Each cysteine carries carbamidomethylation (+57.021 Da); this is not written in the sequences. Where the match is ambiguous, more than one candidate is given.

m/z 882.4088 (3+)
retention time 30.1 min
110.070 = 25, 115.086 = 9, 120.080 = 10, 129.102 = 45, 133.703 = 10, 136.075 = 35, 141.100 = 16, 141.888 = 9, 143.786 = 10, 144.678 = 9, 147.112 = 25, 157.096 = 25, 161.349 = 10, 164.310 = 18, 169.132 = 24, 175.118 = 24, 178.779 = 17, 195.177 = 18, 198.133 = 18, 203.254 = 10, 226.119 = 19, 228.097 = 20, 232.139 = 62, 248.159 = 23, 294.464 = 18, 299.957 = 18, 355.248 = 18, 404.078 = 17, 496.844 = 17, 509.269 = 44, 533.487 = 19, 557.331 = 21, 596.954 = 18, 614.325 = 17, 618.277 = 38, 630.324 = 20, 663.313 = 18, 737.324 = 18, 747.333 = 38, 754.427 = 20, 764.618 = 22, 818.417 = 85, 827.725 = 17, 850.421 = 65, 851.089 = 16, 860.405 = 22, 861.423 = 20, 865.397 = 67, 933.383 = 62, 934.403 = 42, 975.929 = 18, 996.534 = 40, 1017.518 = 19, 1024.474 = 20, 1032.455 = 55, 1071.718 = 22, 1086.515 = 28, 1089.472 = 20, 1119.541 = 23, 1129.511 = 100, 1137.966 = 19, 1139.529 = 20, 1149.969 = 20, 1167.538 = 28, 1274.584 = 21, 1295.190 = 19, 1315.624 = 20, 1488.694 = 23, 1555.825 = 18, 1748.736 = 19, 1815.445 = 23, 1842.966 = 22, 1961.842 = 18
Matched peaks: 136.075 is Y immonium; 157.096 is a2; 175.118 is y1; 232.139 is y2; 618.277 is y6; 747.333 is y7; 933.383 is y9; 1032.455 is y10; 1129.511 is y11; 1274.584 is y24²⁺
Ranked matches:
1. PSQGPDQERSLSAYPVGEEAAEDGR - 90%
Mods: none
Molecular formula: C109H169N33O44
Order taken from the database: S2-Y14, G17-E18, A20-D23

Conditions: Recorded for this sample: run type: standard. Fragmentation was carried out by HCD. These are synthetic peptides, not a digest.